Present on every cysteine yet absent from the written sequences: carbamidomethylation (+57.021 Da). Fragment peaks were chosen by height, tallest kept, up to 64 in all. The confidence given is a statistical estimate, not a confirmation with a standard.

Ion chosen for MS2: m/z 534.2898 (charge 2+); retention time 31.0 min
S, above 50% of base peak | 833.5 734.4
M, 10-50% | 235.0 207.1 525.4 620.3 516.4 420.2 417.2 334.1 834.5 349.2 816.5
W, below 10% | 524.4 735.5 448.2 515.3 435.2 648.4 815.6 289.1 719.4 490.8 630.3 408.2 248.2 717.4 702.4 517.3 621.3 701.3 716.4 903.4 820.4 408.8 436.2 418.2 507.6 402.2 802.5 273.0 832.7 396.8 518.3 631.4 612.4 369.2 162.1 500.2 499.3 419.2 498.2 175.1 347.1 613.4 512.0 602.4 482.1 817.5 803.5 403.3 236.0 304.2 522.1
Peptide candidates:
#1 SFVNSIATTK, probability 0.99
Chemical formula: C47H78N12O16
Error: -0.8 ppm
Share of listed intensity explained: 82%
Cleavages seen: 7 of 9
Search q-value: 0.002
From protein: DNA topoisomerase 2-beta (TOP2B, Q02880)
Termini: one end was not made by the enzyme
Stretches of unproven order: S5-I6, T9-K10
Ions assigned: a2 207.1, b2 235.0, y2 248.2, b3 334.1, y3 349.2, y4-H2O 402.2, y8++ 417.2, y4 420.2, b4 448.2, y9++ 490.8, y5-H2O 515.3, parent-H2O++ 525.4, y6 620.3, y6 M+1 621.3, b6-H2O 630.3, b6 648.4, b7-H2O 701.3, b7-NH3 702.4, y7-H2O 716.4, y7-NH3 717.4, b7 719.4, y7 734.4, y7 M+1 735.5, b8-H2O 802.5, b8-H2O M+1 803.5, y8-NH3 816.5, y8-NH3 M+1 817.5, b8 820.4, y8 833.5, y8 M+1 834.5, b9-H2O 903.4

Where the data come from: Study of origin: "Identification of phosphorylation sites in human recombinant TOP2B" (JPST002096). Taxonomy: Homo sapiens. Protein digestion was performed with trypsin. Frag. method: CID. Fragment m/z values are accurate only to about 0.5.